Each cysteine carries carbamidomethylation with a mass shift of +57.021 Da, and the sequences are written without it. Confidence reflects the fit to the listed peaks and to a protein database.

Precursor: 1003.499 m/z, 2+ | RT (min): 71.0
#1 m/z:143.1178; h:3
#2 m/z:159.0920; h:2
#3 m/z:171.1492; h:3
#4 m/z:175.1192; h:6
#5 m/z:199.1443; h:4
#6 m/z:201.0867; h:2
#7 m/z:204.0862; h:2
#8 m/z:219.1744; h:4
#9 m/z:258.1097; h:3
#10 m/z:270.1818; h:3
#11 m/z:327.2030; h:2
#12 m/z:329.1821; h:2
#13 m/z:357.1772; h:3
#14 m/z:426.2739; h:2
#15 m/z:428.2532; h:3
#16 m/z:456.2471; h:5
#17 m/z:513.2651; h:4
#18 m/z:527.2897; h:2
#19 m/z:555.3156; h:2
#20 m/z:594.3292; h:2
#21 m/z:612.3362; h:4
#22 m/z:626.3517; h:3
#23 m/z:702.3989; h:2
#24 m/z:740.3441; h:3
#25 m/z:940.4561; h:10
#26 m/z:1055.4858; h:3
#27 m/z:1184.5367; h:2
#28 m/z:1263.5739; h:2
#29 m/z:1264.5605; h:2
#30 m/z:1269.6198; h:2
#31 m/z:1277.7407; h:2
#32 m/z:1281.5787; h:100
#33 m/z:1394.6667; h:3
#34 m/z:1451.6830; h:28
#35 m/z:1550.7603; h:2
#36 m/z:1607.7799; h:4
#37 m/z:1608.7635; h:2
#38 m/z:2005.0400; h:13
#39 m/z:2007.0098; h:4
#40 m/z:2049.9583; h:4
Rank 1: VVAQ(deam)GVGIPEDSIFTMADR
Posterior probability: 98%
Modifications: deamidation on Q4; Elemental formula: C87H140N22O30S; Calculated monoisotopic mass: 2004.9826 Da; Matched intensity: 79%; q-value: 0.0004; Taxon: Homo sapiens; Residues the ladder does not order: S12-I13, F14-D18
Peak assignments:
- 175.1192: y1
- 740.3441: y6
- 940.4561: y8
- 1055.4858: y9
- 1184.5367: y10
- 1281.5787: y11
- 1394.6667: y12
- 1451.6830: y13
- 1550.7603: y14
- 1607.7799: y15
- 199.1443: b2
- 270.1818: b3
- 456.2471: b5
- 555.3156: b6
- 612.3362: b7
- 1263.5739: y11-H2O
- 1264.5605: y11-NH3
- 594.3292: b7-H2O
- 171.1492: a2
- 428.2532: a5
- 201.0867: AQ(deam) internal
- 258.1097: AQ(deam)G internal
- 327.2030: GVGI internal
- 357.1772: VAQ(deam)G internal

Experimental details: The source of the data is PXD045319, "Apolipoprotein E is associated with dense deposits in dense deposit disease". Organism(s): Homo sapiens. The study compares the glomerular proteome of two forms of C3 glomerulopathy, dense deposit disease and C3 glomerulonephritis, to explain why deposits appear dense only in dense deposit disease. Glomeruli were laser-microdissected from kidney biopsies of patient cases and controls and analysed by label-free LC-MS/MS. Sample conditions: material: laser-microdissected glomeruli (FFPE kidney biopsy); clinical group: dense deposit disease. Protein cleavage by trypsin.